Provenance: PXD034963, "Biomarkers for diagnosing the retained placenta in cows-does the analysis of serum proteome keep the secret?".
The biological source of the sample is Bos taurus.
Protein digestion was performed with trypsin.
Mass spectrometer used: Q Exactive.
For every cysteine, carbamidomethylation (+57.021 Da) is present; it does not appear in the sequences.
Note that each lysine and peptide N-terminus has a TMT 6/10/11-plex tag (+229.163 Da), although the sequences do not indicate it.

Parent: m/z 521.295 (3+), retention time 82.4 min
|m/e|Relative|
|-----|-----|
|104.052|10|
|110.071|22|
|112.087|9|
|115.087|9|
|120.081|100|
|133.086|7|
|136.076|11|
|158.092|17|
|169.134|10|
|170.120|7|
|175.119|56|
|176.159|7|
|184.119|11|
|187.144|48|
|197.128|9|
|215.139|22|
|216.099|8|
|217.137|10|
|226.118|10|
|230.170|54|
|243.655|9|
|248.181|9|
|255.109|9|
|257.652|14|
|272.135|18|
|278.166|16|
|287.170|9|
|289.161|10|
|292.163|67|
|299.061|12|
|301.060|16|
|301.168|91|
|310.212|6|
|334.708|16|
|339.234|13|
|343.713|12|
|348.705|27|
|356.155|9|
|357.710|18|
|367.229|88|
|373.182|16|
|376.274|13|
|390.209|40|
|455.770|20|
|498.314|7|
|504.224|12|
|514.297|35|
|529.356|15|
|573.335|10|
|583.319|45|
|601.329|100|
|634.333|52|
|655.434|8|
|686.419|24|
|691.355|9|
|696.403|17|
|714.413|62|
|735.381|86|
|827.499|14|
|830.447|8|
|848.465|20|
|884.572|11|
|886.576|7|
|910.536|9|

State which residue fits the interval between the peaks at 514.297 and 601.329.
The distance between the peaks is 87.032, which fits the residue mass of serine (S), 87.032.

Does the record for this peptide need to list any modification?
No modifications to list.

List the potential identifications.
HFSLLTIMTNR (0.99)

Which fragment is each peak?
  104.052 immonium M
  110.071 immonium H
  112.087 immonium R-NH3
  120.081 immonium F
  158.092 y1-NH3
  175.119 y1
  184.119 b1++
  187.144 int(LT-CO)
  197.128 int(LT-H2O)
  215.139 int(LT)
  216.099 int(TN)
  230.170 whole tag
  257.652 b2++
  272.135 y2-NH3
  289.161 y2
  292.163 b3-H2O++
  301.168 b3++
  339.234 a1
  348.705 b4-H2O++
  357.710 b4++
  367.229 b1
  373.182 y3-NH3
  390.209 y3
  455.770 b6-H2O++
  504.224 y4-NH3
  514.297 b2
  573.335 a3
  583.319 b3-H2O
  601.329 b3
  634.333 y5
  686.419 a4
  696.403 b4-H2O
  714.413 b4
  735.381 y6
  827.499 b5
  830.447 y7-H2O
  848.465 y7
  910.536 b6-H2O

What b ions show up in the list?
b1, b2, b3, b4 and b5.

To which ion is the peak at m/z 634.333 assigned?
At m/z 634.333 the ion is y5, which denotes the last 5 residues (IMTNR), charge 1+.